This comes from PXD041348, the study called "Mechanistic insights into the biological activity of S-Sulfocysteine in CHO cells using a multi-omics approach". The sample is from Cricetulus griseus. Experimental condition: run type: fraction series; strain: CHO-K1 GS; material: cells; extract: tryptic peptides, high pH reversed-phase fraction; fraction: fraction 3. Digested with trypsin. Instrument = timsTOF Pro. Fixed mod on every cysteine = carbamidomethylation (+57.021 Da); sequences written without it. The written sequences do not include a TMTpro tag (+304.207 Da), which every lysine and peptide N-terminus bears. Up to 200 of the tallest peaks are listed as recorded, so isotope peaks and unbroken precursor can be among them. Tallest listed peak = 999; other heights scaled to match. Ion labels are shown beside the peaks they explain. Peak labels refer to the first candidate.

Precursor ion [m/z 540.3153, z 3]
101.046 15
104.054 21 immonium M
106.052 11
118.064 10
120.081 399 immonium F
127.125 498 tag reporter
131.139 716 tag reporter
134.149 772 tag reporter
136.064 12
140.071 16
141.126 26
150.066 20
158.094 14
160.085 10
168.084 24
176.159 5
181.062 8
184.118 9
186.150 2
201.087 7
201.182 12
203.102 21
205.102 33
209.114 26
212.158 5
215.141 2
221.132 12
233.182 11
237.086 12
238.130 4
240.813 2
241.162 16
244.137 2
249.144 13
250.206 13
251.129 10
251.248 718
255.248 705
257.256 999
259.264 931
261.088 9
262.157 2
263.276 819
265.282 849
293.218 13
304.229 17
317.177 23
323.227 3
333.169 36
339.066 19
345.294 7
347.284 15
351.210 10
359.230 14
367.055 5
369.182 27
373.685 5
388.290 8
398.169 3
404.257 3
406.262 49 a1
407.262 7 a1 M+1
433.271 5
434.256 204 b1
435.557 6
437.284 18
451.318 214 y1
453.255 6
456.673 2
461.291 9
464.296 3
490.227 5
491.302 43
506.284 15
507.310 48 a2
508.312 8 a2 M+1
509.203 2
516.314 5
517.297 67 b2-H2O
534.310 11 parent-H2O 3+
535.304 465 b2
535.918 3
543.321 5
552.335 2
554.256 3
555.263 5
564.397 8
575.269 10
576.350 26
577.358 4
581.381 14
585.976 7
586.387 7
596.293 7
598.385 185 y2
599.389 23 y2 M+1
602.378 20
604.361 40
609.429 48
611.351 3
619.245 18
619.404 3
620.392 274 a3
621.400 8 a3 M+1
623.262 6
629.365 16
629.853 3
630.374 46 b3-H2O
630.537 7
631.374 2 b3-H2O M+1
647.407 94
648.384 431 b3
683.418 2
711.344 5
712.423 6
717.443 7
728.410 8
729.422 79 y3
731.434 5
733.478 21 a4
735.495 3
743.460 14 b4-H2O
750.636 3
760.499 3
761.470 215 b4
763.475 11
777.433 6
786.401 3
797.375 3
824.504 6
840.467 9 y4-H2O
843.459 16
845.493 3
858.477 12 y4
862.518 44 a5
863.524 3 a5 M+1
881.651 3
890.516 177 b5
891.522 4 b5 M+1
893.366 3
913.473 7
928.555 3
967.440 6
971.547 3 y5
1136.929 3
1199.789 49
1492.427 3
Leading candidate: ETLLEMFK (very high)